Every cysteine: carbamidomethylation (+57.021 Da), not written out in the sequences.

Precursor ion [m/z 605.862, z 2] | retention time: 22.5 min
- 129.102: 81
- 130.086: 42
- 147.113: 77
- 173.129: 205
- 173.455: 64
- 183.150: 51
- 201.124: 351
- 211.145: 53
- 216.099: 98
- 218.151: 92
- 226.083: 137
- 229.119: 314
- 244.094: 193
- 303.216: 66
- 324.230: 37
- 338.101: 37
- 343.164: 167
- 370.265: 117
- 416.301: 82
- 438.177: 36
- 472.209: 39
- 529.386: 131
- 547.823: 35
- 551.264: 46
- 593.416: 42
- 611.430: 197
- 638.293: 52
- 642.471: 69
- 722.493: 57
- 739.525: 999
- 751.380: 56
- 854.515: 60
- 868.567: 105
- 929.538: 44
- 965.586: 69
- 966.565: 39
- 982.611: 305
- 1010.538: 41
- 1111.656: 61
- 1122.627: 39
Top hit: VENEPIIIRK, probability 0.99
Chemical formula: C54H95N15O16
Share of listed intensity explained: 79%
Backbone bonds with an ion: 9 of 9
Taxon: Fusobacterium nucleatum
Measured neutral mass: 1209.709 Da
Fragment ions:
129.102: y1-H2O
130.086: y1-NH3
147.113: y1
183.150: int(PI-CO)
201.124: a2
211.145: int(PI)
216.099: int(EN-CO)
226.083: int(EN-H2O)
229.119: b2
244.094: int(EN)
303.216: y2
324.230: int(PII)
343.164: b3
370.265: y6(2+)
416.301: y3
472.209: b4
529.386: y4
547.823: y9-NH3(2+)
593.416: int(PIIIR)
642.471: y5
722.493: y6-NH3
739.525: y6
868.567: y7
965.586: y8-NH3
982.611: y8
1111.656: y9

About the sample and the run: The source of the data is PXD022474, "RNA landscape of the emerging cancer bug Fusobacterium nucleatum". In terms of species, the sample is from Fusobacterium nucleatum subsp. nucleatum ATCC 23726. Sample details: strain: ATCC 23726. Peptides were produced with trypsin as the protease. Recorded with HCD fragmentation (instrument: Orbitrap Fusion).